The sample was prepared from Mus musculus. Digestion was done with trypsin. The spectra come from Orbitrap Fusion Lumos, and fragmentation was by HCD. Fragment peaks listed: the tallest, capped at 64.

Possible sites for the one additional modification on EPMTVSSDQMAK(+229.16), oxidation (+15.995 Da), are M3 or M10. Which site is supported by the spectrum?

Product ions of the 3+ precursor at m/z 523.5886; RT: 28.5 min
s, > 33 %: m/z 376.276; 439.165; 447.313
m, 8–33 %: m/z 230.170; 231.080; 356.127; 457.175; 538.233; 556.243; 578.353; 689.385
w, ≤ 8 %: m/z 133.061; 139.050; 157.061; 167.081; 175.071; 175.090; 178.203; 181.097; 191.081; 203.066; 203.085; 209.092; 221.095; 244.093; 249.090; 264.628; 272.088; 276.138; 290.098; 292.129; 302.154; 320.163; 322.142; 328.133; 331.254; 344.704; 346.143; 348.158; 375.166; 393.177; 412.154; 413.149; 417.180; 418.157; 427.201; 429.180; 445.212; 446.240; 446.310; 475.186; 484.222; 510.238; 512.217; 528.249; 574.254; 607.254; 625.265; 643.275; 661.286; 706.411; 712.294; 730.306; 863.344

The residue carrying it is M3: EPM(+15.99)TVSSDQMAK(+229.16). Take b5 at 574.254, y3 at 578.353 and b6 at 661.286: this evidence fits M3 and not M10.

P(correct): 99%
What each peak is:
376.28: y1
447.31: y2
578.35: y3
706.41: y4
475.19: b4
574.25: b5
661.29: b6
863.34: b8
689.39: y4-NH3
209.09: b2-H2O
356.13: b3-H2O
457.18: b4-H2O
556.24: b5-H2O
643.28: b6-H2O
730.31: b7-H2O
346.14: a3
157.06: internal SS-H2O
175.07: internal SS
175.09: internal MA-CO
203.07: internal SD
203.09: internal MA
221.10: internal M(+15.99)T-CO
231.08: internal M(+15.99)T-H2O
244.09: internal DQ
249.09: internal M(+15.99)T
272.09: internal SSD-H2O
290.10: internal SSD
348.16: internal M(+15.99)TV
418.16: internal SSDQ
445.21: internal PM(+15.99)TV
230.17: whole tag